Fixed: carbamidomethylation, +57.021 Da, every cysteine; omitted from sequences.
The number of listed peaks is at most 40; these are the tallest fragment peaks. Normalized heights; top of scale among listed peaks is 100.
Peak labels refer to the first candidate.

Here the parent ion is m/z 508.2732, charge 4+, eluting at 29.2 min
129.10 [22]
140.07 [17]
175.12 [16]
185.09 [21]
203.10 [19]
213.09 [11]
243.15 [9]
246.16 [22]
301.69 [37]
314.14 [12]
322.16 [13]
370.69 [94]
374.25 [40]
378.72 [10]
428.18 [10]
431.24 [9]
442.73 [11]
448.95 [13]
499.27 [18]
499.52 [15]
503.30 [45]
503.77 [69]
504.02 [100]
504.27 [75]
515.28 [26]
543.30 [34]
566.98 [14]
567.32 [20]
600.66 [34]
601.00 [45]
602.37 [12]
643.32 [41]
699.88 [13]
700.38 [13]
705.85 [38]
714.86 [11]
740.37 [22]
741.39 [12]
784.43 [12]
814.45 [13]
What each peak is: 175.12 [y1 +R]; 246.16 [y2 +A]; 374.25 [y3 +K]; 503.30 [y4 +E]; 602.37 [y5 +V]; 301.69 [y5++]; 515.28 [y10++]; 699.88 [y13++ +NRV]; 814.45 [y15++ +TK]; 543.30 [y15+++]; 566.98 [y16+++ +A]; 600.66 [y17+++ +T]; 714.86 [b14++]; 243.15 [y4-H2O++]; 213.09 [b2-H2O]; 314.14 [b3-H2O]; 442.73 [b8-H2O++]; 705.85 [b14-H2O++]; 203.10 [a2]; 503.77 [p-H2O++++]; 504.02 [p-NH3++++]; 185.09 [internal PS]; 428.18 [internal PSAGD]; 504.27 [p-NH3++++ iso1]; 567.32 [y16+++ iso1]; 601.00 [y17+++ iso1]; 700.38 [y13++ iso1]
Match: ETTATKNRVPSAGDVEKAR
ID confidence: 99%
Could also be: -
PTMs: none
Precursor error: +4.2 ppm
Source protein: Mitochondrial import receptor subunit TOM34 (TOMM34, Q15785)
Location: 176-194
Species: Homo sapiens

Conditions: Sampled organism(s): Homo sapiens. Proteins were cut into peptides with trypsin. The spectra were recorded with HCD fragmentation.